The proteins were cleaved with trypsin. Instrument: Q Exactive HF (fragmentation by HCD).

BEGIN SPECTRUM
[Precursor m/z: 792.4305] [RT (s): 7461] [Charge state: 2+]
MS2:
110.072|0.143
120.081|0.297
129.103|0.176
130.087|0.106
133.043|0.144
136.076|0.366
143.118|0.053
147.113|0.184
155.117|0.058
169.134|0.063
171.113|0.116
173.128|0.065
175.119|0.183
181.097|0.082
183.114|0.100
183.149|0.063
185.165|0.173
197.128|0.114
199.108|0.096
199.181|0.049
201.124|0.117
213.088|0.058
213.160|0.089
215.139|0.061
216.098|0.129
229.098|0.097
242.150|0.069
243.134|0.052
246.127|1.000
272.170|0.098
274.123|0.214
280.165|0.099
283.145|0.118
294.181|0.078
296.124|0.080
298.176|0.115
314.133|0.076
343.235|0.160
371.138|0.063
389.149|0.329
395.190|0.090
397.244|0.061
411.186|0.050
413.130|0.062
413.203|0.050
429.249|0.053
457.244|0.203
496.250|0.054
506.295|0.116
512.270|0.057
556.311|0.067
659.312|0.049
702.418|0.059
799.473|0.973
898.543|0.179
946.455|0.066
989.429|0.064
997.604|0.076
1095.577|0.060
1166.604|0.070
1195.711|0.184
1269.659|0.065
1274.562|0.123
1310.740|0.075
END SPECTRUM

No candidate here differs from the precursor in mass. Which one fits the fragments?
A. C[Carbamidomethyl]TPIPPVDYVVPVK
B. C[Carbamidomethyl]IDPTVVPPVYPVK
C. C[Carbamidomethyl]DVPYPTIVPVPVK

B
Matched fragment ions of the b and y series: 2 for A, 11 for B and 2 for C.

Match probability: 99%
What each peak is: {"246.127": "a2", "799.473": "y7", "136.076": "imm. Y", "389.149": "b3", "274.123": "b2", "457.244": "int(PPVY)", "1195.711": "y11", "147.113": "y1", "898.543": "y8", "129.103": "y1-H2O", "343.235": "y3", "133.043": "a1", "201.124": "int(TV)", "506.295": "y4", "171.113": "int(PT-CO)", "298.176": "int(PTV)", "197.128": "int(VP)", "130.087": "y1-NH3", "183.114": "int(TV-H2O)", "280.165": "int(PTV-H2O)", "199.108": "int(PT)", "181.097": "int(PT-H2O)", "296.124": "int(DPT-H2O)", "294.181": "int(VPP)", "314.133": "int(DPT)", "997.604": "y9", "1310.740": "y12", "556.311": "int(PVYPV)", "173.128": "int(TV-CO)", "371.138": "b3-H2O", "169.134": "int(VP-CO)", "397.244": "int(PTVV)", "702.418": "y6", "213.088": "int(DP)", "413.203": "int(DPTV)"}